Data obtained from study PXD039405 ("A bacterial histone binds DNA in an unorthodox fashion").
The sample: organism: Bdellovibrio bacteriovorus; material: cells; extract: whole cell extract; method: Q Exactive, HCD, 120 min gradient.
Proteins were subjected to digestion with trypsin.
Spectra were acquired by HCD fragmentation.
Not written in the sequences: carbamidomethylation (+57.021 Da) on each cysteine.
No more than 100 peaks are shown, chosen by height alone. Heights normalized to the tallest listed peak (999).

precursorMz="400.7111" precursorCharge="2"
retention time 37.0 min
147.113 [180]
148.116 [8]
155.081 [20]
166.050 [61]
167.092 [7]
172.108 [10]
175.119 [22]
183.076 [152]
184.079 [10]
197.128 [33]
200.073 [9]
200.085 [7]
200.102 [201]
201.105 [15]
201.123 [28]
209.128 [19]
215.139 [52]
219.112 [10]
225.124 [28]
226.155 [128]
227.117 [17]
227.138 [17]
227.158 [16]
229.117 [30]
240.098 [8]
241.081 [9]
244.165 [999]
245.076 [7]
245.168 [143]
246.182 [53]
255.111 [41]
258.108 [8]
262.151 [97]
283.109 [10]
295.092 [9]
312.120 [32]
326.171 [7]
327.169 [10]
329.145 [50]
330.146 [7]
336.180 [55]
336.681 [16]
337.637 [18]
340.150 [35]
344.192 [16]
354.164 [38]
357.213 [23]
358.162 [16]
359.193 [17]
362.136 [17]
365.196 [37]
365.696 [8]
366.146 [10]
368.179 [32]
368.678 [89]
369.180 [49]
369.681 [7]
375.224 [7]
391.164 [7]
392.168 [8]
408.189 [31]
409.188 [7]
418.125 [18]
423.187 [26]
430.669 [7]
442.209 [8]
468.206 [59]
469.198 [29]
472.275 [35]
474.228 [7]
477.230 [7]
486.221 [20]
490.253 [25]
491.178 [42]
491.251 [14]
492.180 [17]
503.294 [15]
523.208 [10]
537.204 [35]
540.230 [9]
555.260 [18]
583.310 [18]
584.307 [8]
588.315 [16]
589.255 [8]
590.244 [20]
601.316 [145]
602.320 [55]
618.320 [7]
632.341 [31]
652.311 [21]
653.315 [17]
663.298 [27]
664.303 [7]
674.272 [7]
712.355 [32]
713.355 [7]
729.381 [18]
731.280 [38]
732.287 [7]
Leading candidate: AQELDPK
P(correct): 0.99
Chemical formula: C34H57N9O13
Mass error: +0.1 ppm
Explained intensity: 63%
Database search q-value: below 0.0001
Measured neutral mass: 799.408 Da
Order taken from the database: none
Fragment matches:
147.113 y1
148.116 y1 isotope
172.108 a2
183.076 b2-NH3
184.079 b2-NH3 isotope
200.102 b2
201.105 b2 isotope
201.123 int(LD-CO)
226.155 y2-H2O
227.138 y2-NH3
227.158 y2-H2O isotope
229.117 int(LD)
240.098 int(QE-H2O)
244.165 y2
245.168 y2 isotope
258.108 int(QE)
312.120 b3-NH3
326.171 int(LDP)
329.145 b3
330.146 b3 isotope
340.150 int(ELD-H2O)
358.162 int(ELD)
359.193 y3
365.196 y6^2
365.696 y6^2 isotope
472.275 y4
486.221 int(QELD)
540.230 b5-NH3
583.310 y5-H2O
601.316 y5
602.320 y5 isotope
712.355 y6-NH3
713.355 y6-NH3 isotope
729.381 y6